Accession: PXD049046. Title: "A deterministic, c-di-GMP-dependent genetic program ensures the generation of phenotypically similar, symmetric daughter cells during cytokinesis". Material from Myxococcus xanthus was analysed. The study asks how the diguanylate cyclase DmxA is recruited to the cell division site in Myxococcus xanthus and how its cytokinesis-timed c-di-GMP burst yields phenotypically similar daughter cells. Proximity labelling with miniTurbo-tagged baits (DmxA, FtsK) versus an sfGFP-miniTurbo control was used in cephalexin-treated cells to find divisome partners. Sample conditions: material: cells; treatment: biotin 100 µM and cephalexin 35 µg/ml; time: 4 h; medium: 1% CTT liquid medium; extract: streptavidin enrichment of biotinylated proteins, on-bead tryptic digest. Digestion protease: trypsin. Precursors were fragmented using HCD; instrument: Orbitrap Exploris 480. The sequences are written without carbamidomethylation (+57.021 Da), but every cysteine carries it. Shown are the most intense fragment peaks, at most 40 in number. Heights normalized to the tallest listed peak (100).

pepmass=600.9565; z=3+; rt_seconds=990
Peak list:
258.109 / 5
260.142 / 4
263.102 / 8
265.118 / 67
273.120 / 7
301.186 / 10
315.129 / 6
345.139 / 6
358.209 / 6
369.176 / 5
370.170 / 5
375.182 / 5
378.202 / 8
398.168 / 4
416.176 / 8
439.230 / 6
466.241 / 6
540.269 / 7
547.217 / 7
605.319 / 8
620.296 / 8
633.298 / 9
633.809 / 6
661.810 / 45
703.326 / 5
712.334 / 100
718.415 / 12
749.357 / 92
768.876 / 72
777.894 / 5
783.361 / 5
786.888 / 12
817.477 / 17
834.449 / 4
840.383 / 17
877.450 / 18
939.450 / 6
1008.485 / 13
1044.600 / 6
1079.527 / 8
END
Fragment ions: 712.334: y_14++ | 749.357: y_7 | 768.876: y_15++ | 265.118: b_2 | 661.810: y_13++ | 877.450: y_8 | 1008.485: y_9 | 633.298: y_12++ | 378.202: b_3 | 1079.527: y_10 | 540.269: y_10++ | 315.129: int GGEA | 466.241: y_4 | 439.230: y_8++ | 345.139: int TGGE | 258.109: int GEA | 375.182: y_7++ | 703.326: y_14-H2O++ | 260.142: int MK
Putative peptide: TYITGGEAMKPGEYAGR [very high, 99%]
Modifications: none | Formula: C78H121N21O26S | Share of listed intensity explained: 74% | Backbone bonds with an ion: 9 of 16 | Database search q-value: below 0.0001